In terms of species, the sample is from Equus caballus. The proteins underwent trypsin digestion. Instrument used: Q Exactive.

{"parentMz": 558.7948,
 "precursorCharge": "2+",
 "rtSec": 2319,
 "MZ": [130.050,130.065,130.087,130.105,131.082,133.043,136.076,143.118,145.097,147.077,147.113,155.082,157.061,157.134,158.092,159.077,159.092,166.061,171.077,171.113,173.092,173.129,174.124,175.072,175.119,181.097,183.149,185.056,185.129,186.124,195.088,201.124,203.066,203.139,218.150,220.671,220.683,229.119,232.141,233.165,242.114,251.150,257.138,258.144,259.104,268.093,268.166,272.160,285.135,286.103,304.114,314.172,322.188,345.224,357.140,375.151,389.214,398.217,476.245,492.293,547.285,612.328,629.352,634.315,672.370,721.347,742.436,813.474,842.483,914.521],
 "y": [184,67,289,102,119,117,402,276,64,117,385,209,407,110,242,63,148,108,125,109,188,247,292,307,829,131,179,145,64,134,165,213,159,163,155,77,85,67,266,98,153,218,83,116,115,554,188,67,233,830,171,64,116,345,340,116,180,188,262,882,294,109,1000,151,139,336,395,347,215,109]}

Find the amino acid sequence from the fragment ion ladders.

A neutral mass of 1115.575 Da follows from the precursor at m/z 558.7948 with charge 2+.

The y-ion series, read from the C-terminus, with a start of 19.018 (water plus a proton):
y1 175.119: +156.101 = R
y2 232.141: +57.022 = G
y3 345.224: +113.083 = L/I
y4 492.293: +147.069 = F
y5 629.352: +137.059 = H
y6 742.436: +113.084 = L/I
y7 813.474: +71.038 = A
y8 914.521: +101.047 = T
The gap from the last y ion to the whole peptide (MH+) is 202.06, which corresponds to a mass that would fit A + M, or D + S

With a proton (1.007) as the starting point, the b ladder from the N-terminus reads:
b2 203.066: +202.059 = a mass that would fit A + M, or D + S
b3 304.114: +101.048 = T
b4 375.151: +71.037 = A

Sequence with mass gaps: [gap 202.059]TALHFLGR. L = Leu or Ile.

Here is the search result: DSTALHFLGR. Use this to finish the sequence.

DS weighs 202.059, for the gap of 202.059.
The whole peptide comes to 1115.572 Da, against 1115.575 measured.

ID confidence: near certain
Peak assignments:
m/z 143.118: int(LG-CO)
m/z 145.097: int(TA-CO)
m/z 155.082: int(TA-H2O)
m/z 157.134: int(AL-CO)
m/z 158.092: y1-NH3
m/z 171.113: int(LG)
m/z 173.092: int(TA)
m/z 175.072: a2
m/z 175.119: y1
m/z 185.056: b2-H2O
m/z 185.129: int(AL)
m/z 203.066: b2
m/z 232.141: y2
m/z 251.150: int(LH)
m/z 257.138: int(HF-CO)
m/z 285.135: int(HF)
m/z 286.103: b3-H2O
m/z 304.114: b3
m/z 322.188: int(ALH)
m/z 345.224: y3
m/z 357.140: b4-H2O
m/z 375.151: b4
m/z 398.217: int(LHF)
m/z 492.293: y4
m/z 612.328: y5-NH3
m/z 629.352: y5
m/z 742.436: y6
m/z 813.474: y7
m/z 914.521: y8
Probably mixed in: KPGIFELGISSASGNAK [z=3] - y1 147.113, y2 218.150, y4 389.214, y5 476.245, y6 547.285, y7 634.315, b6 672.370, y8 721.347